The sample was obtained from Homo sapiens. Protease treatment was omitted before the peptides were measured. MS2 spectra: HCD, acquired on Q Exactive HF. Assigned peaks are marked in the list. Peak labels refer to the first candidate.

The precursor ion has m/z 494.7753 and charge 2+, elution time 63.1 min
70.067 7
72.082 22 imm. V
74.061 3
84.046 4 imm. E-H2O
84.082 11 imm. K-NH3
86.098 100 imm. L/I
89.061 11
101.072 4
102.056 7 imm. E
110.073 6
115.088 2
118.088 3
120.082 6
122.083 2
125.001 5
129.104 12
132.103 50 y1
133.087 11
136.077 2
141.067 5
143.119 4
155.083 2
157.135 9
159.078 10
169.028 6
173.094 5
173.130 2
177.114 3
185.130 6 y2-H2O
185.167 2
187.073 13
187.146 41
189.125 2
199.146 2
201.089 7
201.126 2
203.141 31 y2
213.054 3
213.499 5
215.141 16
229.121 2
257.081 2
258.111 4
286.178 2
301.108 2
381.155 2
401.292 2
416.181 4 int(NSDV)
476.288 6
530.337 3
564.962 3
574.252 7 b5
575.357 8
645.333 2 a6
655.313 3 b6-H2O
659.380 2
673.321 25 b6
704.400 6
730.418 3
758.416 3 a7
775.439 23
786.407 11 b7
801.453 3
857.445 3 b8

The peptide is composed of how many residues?
Length: 9 residues.

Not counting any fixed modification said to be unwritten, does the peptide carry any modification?
No modification to report.

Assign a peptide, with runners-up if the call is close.
1. KENSDVIAL, probability 0.99
Apparently also in the isolation window: TLAEVSTRL [z=2] - 215.141: b2, 286.178: b3, 476.288: y4, 575.357: y5, 704.400: y6, 775.439: y7